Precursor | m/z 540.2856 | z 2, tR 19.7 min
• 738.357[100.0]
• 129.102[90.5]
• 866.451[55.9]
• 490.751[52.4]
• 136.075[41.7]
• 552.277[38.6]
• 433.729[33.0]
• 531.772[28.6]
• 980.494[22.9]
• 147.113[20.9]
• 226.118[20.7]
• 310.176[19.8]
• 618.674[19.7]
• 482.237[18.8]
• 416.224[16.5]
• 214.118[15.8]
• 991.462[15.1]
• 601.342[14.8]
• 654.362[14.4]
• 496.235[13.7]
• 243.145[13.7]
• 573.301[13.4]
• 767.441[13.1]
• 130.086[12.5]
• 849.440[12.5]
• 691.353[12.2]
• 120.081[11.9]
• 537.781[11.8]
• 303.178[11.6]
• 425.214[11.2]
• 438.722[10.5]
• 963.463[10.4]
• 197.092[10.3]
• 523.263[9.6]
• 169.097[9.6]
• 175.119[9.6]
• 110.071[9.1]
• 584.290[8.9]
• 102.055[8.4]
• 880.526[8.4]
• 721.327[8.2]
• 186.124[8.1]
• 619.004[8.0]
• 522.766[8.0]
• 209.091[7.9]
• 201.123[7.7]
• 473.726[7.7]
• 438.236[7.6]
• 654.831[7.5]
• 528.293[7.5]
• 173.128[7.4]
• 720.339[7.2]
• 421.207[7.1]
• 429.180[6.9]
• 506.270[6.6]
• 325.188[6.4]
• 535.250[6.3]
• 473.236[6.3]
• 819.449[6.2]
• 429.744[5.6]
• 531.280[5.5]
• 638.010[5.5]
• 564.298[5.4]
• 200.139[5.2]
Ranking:
- VNKWNQYK | 99%
Modifications: none; Formula: C50H74N14O13; Calculated mass: 1078.5560 Da; Intensity explained: 63%; Bonds covered: 7 of 7; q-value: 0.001; Organism: Akkermansia muciniphila; Measured neutral mass: 1078.557 Da; Residues whose order the peaks leave open: none
Ion assignments:
• 738.357[100.0] <y5>
• 129.102[90.5] <y1-H2O>
• 866.451[55.9] <y6>
• 490.751[52.4] <y7 2+>
• 136.075[41.7] <immonium Y>
• 552.277[38.6] <y4>
• 433.729[33.0] <y6 2+>
• 531.772[28.6] <p-NH3 2+>
• 980.494[22.9] <y7>
• 147.113[20.9] <y1>
• 226.118[20.7] <unassigned>
• 310.176[19.8] <y2>
• 618.674[19.7] <unassigned>
• 482.237[18.8] <y7-NH3 2+>
• 416.224[16.5] <unassigned>
• 214.118[15.8] <b2>
• 991.462[15.1] <unassigned>
• 601.342[14.8] <unassigned>
• 654.362[14.4] <unassigned>
• 496.235[13.7] <unassigned>
• 243.145[13.7] <int. NK>
• 573.301[13.4] <unassigned>
• 767.441[13.1] <unassigned>
• 130.086[12.5] <y1-NH3>
• 849.440[12.5] <unassigned>
• 691.353[12.2] <unassigned>
• 120.081[11.9] <unassigned>
• 537.781[11.8] <unassigned>
• 303.178[11.6] <unassigned>
• 425.214[11.2] <y6-NH3 2+>
• 438.722[10.5] <unassigned>
• 963.463[10.4] <y7-NH3>
• 197.092[10.3] <b2-NH3>
• 523.263[9.6] <unassigned>
• 169.097[9.6] <unassigned>
• 175.119[9.6] <unassigned>
• 110.071[9.1] <unassigned>
• 584.290[8.9] <unassigned>
• 102.055[8.4] <unassigned>
• 880.526[8.4] <unassigned>
• 721.327[8.2] <y5-NH3>
• 186.124[8.1] <a2>
• 619.004[8.0] <unassigned>
• 522.766[8.0] <unassigned>
• 209.091[7.9] <unassigned>
• 201.123[7.7] <unassigned>
• 473.726[7.7] <unassigned>
• 438.236[7.6] <y3>
• 654.831[7.5] <unassigned>
• 528.293[7.5] <b4>
• 173.128[7.4] <unassigned>
• 720.339[7.2] <unassigned>
• 421.207[7.1] <y3-NH3>
• 429.180[6.9] <unassigned>
• 506.270[6.6] <unassigned>
• 325.188[6.4] <b3-NH3>
• 535.250[6.3] <y4-NH3>
• 473.236[6.3] <unassigned>
• 819.449[6.2] <unassigned>
• 429.744[5.6] <unassigned>
• 531.280[5.5] <p-H2O 2+>
• 638.010[5.5] <unassigned>
• 564.298[5.4] <unassigned>
• 200.139[5.2] <unassigned>

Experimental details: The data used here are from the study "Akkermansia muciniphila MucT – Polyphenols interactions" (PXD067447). Organism: Akkermansia muciniphila ATCC BAA-835. The sample: strain: MucT (ATCC BAA-835); material: cells; medium: basal medium; treatment: vehicle control; time: 21 h. The proteins had been digested by trypsin. Data were collected with HCD fragmentation on Orbitrap Exploris 480.